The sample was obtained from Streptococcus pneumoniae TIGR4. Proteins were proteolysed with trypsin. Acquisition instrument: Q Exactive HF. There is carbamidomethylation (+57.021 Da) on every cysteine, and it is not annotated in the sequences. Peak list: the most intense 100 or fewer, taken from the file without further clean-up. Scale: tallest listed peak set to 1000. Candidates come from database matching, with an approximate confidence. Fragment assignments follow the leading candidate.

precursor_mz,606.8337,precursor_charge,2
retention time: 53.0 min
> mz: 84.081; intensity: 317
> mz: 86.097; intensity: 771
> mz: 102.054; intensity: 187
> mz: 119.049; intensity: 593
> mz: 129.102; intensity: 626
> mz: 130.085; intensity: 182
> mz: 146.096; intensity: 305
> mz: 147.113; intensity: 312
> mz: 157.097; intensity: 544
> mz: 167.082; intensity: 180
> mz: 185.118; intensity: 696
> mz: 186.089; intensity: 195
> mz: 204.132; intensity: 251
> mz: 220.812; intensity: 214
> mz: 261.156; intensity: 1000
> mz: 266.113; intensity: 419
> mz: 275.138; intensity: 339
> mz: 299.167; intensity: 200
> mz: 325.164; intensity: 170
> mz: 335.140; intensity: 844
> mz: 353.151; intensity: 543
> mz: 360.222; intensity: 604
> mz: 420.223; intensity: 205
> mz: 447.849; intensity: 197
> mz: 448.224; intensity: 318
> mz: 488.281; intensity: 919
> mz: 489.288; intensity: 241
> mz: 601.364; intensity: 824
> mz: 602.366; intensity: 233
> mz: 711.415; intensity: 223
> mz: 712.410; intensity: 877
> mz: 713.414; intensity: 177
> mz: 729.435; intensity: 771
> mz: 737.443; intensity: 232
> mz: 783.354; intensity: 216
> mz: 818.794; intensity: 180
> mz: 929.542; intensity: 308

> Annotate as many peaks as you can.
261.156 (y3), 488.281 (y6), 712.410 (y8-NH3), 601.364 (y7), 729.435 (y8), 86.097 (imm. L/I), 129.102 (y1-H2O), 360.222 (y4), 157.097 (VG internal), 353.151 (b4-H2O), 266.113 (b3-H2O), 84.081 (imm. K-NH3), 147.113 (y1), 929.542 (y10), 204.132 (y2), 489.288 (y6 M+1), 602.366 (y7 M+1), 102.054 (a1), 130.085 (y1-NH3), 713.414 (y8-NH3 M+1)

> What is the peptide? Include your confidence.
EGPSIQLGAVGGK
Confidence in the match: confident

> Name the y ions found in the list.
y1, y2, y3, y4, y6, y7, y8 and y10.

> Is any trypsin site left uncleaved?
No missed sites.

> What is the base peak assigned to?
The ion observed at m/z 261.156 is y3. It represents the last 3 residues (GGK), charge 1+.

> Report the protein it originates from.
Voltage-gated chloride channel family protein (SP_1157, A0A0H2UQ16), residues 135 to 147.